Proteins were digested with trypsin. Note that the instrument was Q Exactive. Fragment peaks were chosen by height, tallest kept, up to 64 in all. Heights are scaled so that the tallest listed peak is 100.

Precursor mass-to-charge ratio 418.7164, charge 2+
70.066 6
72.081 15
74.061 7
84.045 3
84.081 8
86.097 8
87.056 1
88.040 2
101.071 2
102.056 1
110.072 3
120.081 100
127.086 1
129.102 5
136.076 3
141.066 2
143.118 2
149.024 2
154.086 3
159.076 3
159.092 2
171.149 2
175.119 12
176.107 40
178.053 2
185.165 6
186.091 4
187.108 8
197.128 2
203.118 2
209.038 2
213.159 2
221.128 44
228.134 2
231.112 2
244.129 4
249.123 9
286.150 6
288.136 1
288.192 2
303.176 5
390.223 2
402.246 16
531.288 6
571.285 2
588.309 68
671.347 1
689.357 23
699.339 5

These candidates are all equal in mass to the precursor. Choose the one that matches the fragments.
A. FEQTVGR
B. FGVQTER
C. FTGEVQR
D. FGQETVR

Answer: C
Count of matched b and y ions: 2 for A, 2 for B, 7 for C and 2 for D.

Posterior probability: 99%
Marked peaks: Imm-V at 72.081, Imm-T at 74.061, Imm-E-H2O at 84.045, Imm-Q at 101.071, Imm-E at 102.056, Imm-F at 120.081, int(TG-H2O) at 141.066, int(TG) at 159.076, y1 at 175.119, a2 at 221.128, int(VQ) at 228.134, b2-H2O at 231.112, b2 at 249.123, y2-NH3 at 286.150, b3-H2O at 288.136, y2 at 303.176, y3 at 402.246, y4 at 531.288, y5-NH3 at 571.285, y5 at 588.309, y6-H2O at 671.347, y6 at 689.357